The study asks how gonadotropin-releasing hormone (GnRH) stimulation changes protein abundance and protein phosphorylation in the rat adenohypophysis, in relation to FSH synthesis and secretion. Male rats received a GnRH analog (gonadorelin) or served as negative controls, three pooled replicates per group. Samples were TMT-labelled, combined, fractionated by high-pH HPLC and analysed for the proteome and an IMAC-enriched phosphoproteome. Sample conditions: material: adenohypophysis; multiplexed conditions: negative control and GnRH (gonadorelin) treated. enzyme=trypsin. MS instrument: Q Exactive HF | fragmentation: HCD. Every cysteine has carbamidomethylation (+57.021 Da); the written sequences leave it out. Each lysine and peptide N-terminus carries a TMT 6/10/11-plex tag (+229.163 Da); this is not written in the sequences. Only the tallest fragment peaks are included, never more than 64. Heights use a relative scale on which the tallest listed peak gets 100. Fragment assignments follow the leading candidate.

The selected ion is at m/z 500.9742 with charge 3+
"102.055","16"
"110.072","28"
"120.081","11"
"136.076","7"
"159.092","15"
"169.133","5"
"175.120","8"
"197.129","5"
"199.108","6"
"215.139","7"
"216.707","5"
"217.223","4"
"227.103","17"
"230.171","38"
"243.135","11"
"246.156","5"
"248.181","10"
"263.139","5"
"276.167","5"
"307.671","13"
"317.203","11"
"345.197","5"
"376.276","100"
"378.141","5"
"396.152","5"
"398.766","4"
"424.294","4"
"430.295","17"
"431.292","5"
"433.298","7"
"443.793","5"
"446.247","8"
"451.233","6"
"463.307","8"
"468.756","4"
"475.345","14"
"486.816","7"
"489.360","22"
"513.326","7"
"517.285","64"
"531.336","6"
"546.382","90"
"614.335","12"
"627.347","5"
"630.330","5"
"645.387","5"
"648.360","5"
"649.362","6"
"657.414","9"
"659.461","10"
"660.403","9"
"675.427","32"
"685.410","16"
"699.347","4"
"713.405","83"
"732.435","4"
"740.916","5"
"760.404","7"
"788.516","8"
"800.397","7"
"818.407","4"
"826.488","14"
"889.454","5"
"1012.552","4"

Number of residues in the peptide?
A total of 10 residues.

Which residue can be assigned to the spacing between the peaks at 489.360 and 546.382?
A gap of 57.022 fits glycine (G), residue mass 57.021.

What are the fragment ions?
376.276 y(1); 489.360 y(2); 546.382 y(3); 675.427 y(4); 788.516 y(5); 345.197 b(1); 446.247 b(2); 517.285 b(3); 614.335 b(4); 713.405 b(5); 826.488 b(6); 1012.552 b(8); 657.414 y(4)-18; 317.203 a(1); 685.410 a(5); 169.133 internal-PV-28; 197.129 internal-PV; 215.139 internal-LE-28; 243.135 internal-LE; 102.055 imm(E); 230.171 tag ion

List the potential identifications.
* DTAPVLEGLK (prob. 0.99)

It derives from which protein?
Mitochondrial proton/calcium exchanger protein (Letm1, Q5XIN6), residues 526 to 535.